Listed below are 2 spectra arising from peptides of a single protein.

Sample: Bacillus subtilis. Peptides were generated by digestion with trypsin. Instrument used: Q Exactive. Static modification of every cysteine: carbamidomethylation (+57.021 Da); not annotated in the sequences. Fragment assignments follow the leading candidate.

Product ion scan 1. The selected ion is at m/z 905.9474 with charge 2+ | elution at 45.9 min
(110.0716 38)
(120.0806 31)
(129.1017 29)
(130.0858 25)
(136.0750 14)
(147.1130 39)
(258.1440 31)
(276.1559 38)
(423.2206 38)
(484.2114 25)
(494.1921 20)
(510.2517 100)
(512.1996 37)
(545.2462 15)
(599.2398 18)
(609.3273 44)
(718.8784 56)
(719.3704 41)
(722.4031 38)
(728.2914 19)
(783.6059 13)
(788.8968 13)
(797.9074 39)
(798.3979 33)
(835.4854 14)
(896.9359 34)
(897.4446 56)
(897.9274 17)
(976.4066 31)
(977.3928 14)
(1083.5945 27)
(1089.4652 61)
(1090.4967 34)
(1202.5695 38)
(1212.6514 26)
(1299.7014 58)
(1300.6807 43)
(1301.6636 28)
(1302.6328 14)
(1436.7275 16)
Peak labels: y1 +K 147.1130, y2 +E 276.1559, y3 +F 423.2206, y4 +S 510.2517, y5 +V 609.3273, y6 +I 722.4031, y7 +I 835.4854, y9 +TF 1083.5945, y10 +E 1212.6514, y11 +S 1299.7014, y12 +H 1436.7275, y12++ 718.8784, y14++ +GT 797.9074, b6 599.2398, b7 +E 728.2914, b9 +TF 976.4066, b10 +I 1089.4652, b10++ 545.2462, b11 +I 1202.5695, y1-H2O 129.1017, y1-NH3 130.0858, y2-H2O 258.1440, y14-H2O++ 788.8968, b5-H2O 494.1921, precursor-H2O++ 896.9359, precursor-NH3++ 897.4446, immonium H 110.0716, immonium F 120.0806
Rank 1: TDGTHSETFIIVSFEK (99%)

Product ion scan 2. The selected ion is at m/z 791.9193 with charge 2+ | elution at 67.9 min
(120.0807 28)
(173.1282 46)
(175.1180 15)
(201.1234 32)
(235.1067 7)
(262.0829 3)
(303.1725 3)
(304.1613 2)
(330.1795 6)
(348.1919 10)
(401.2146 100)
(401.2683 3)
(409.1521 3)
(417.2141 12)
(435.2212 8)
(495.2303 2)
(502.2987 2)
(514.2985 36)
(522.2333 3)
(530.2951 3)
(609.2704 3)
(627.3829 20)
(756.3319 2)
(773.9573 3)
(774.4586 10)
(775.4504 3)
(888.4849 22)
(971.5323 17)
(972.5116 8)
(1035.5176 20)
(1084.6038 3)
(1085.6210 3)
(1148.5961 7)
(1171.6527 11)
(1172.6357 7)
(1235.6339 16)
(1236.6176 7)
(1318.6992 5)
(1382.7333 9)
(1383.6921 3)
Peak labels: y1 +R 175.1180, y2 +E 304.1613, y3 +P 401.2146, y4 +L 514.2985, y5 +L 627.3829, y6 +F 774.4586, y7 +N 888.4849, y8 +M(+15.99) 1035.5176, y9 +I 1148.5961, y10 +S 1235.6339, y11 +F 1382.7333, b2 +SI 201.1234, b3 +F 348.1919, b4 +S 435.2212, y8-CH4SO 971.5323, y10-CH4SO 1171.6527, b3-H2O 330.1795, b4-H2O 417.2141, b5-H2O 530.2951, a2 173.1282, int FS 235.1067, int M(+15.99)NF 409.1521, int FSIM(+15.99) 495.2303, immonium F 120.0807
Rank 1: SIFSIM(+15.99)NFLLPER (99%)

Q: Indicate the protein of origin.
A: Phosphoenolpyruvate carboxykinase (ATP) (pckA, P54418).

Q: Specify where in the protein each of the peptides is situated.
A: TDGTHSETFIIVSFEK (167-182), SIFSIMNFLLPER (199-211).

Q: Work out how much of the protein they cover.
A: 29 of 527 amino acid residues (6%).